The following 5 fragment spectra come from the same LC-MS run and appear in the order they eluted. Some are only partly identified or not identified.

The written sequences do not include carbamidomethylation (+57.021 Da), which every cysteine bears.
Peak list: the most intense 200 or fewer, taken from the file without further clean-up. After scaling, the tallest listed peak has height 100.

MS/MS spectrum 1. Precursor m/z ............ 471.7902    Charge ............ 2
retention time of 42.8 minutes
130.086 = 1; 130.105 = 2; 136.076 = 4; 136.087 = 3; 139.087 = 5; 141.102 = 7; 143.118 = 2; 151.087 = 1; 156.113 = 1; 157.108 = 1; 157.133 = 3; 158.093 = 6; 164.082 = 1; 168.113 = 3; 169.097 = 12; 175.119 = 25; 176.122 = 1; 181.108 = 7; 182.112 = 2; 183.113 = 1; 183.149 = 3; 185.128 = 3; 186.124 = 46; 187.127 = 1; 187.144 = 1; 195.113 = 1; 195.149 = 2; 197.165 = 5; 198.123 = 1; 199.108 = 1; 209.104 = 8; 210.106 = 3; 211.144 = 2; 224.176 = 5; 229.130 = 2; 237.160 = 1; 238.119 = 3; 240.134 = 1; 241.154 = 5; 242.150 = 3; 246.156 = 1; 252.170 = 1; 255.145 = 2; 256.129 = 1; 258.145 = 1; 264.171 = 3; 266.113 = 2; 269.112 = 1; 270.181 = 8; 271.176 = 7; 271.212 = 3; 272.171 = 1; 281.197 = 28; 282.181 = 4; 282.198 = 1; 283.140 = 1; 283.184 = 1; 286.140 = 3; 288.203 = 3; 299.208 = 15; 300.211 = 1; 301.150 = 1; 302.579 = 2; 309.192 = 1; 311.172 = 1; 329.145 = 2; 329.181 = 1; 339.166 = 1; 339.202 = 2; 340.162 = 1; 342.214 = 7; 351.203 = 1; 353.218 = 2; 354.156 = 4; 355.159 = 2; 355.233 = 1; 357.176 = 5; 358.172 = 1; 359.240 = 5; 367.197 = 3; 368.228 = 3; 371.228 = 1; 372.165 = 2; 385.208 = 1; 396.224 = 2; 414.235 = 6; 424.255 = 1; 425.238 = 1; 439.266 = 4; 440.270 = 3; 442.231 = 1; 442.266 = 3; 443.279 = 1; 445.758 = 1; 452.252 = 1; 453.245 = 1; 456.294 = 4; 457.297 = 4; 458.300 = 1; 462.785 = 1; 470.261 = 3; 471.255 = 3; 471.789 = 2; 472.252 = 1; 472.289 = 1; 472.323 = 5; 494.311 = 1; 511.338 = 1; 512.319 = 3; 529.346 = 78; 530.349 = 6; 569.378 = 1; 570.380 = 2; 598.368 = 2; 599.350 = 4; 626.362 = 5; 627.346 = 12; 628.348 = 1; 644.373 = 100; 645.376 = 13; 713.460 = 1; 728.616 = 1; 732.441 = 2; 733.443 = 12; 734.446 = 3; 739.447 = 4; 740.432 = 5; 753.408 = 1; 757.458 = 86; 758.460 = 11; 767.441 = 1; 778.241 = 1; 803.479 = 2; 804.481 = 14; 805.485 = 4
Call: unknown

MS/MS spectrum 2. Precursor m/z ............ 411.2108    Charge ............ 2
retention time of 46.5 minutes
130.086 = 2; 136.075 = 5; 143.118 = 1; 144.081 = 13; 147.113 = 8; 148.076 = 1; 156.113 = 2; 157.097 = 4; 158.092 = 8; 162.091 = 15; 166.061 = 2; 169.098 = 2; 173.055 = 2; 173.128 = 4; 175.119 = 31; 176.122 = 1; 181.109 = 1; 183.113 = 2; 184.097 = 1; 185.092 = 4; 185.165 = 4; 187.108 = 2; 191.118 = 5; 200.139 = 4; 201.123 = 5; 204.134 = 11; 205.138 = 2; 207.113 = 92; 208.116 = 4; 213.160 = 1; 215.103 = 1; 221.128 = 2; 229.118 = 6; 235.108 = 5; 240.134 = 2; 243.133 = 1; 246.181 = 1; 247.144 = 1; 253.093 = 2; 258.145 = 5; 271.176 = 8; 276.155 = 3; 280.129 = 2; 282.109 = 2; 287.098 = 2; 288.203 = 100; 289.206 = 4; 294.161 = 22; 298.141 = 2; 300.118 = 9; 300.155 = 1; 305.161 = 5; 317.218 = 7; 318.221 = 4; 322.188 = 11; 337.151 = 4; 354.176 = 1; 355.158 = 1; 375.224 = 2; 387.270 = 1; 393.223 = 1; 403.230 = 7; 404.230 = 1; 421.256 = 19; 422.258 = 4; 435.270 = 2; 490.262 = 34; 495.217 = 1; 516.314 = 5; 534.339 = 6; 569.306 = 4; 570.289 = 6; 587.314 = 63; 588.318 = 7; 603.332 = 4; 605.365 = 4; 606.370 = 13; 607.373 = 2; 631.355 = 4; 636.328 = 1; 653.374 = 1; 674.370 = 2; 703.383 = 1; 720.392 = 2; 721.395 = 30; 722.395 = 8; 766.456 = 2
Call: SFPSDLR
Match probability: 0.85
Also possible: none of these 0.15
Mods: none; Formula: C36H56N10O12; Cleavages seen: 5 of 6; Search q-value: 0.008
Ion assignments: 157.097 int PS-28; 158.092 y1-17; 175.119 y1; 176.122 y1 M+1; 185.092 int PS; 201.123 int DL-28; 207.113 a2; 208.116 a2 M+1; 229.118 int DL; 235.108 b2; 271.176 y2-17; 282.109 int PSD-18; 288.203 y2; 289.206 y2 M+1; 294.161 y5^2; 300.118 int PSD; 403.230 y3; 404.230 y3 M+1; 490.262 y4; 569.306 y5-18; 570.289 y5-17; 587.314 y5; 588.318 y5 M+1

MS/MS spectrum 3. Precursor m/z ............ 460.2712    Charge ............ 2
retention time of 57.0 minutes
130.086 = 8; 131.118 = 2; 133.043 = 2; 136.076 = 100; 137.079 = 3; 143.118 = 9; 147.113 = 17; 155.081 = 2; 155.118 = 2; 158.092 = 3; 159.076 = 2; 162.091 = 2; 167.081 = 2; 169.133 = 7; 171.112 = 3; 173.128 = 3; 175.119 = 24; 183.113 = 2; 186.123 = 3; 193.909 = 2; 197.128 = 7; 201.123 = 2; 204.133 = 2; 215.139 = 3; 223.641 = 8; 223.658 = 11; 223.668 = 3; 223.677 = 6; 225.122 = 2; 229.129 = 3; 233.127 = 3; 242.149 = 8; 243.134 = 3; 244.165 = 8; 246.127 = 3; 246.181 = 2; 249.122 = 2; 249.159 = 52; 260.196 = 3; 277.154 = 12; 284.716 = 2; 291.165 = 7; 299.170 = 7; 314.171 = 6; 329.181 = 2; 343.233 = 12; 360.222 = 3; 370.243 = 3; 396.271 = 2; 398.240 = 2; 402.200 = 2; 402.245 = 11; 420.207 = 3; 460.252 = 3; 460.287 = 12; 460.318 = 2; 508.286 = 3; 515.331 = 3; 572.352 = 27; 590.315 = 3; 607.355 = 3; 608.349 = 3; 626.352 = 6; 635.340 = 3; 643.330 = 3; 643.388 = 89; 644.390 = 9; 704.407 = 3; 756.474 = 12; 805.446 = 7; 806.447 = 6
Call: YLAGLGVAR
Match probability: 0.95
Also possible: none
Mods: none; Formula: C42H70N12O11; Cleavages seen: 6 of 8; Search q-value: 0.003
Ion assignments: 136.076 immonium Y; 137.079 immonium Y M+1; 143.118 int GL-28; 158.092 y1-17; 171.112 int GL; 175.119 y1; 229.129 y2-17; 242.149 int LAG; 249.159 a2; 277.154 b2; 299.170 int AGLG; 402.245 y4; 515.331 y5; 572.352 y6; 643.388 y7; 644.390 y7 M+1; 756.474 y8

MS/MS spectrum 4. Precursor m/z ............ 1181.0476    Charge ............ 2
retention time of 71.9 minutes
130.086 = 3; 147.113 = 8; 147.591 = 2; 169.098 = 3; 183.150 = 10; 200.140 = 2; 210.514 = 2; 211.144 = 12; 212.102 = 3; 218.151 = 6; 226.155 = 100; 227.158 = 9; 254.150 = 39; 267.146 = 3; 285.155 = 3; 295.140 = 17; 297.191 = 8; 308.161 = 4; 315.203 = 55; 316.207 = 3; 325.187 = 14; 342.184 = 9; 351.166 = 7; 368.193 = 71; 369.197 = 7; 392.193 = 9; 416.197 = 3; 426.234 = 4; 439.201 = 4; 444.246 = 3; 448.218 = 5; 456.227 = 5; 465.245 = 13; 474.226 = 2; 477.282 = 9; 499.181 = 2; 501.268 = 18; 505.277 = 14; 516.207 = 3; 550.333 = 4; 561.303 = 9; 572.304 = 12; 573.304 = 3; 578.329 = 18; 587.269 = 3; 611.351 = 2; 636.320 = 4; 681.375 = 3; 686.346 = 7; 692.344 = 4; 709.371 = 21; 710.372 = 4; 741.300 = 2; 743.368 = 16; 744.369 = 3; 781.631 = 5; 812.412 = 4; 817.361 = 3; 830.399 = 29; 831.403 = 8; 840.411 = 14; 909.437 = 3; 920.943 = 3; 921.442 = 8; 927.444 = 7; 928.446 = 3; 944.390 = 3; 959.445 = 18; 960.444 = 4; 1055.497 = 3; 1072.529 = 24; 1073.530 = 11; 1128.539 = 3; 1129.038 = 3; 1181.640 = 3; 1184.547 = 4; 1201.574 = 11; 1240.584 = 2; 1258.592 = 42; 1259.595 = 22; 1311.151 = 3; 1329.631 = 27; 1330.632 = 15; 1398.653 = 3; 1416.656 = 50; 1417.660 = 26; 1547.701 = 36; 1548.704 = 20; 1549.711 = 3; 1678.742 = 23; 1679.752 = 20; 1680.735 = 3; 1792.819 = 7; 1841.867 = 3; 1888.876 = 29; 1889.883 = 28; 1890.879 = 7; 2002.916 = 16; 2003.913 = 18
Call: no reliable match

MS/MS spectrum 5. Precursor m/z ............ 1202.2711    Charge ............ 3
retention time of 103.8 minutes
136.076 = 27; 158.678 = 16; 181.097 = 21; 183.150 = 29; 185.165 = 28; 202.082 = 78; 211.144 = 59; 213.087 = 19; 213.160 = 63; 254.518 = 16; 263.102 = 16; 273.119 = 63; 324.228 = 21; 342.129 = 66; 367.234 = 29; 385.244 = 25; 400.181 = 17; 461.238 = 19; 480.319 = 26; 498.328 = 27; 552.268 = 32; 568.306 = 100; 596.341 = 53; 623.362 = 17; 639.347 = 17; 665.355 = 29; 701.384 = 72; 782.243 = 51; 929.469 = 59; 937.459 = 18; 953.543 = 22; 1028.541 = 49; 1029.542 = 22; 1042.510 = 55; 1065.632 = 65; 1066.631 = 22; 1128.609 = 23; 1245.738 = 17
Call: no reliable match

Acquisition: The material is from Cajanus cajan. Conditions of this sample: material: leaf. Digest: trypsin. The mass spectrometer was Q Exactive HF.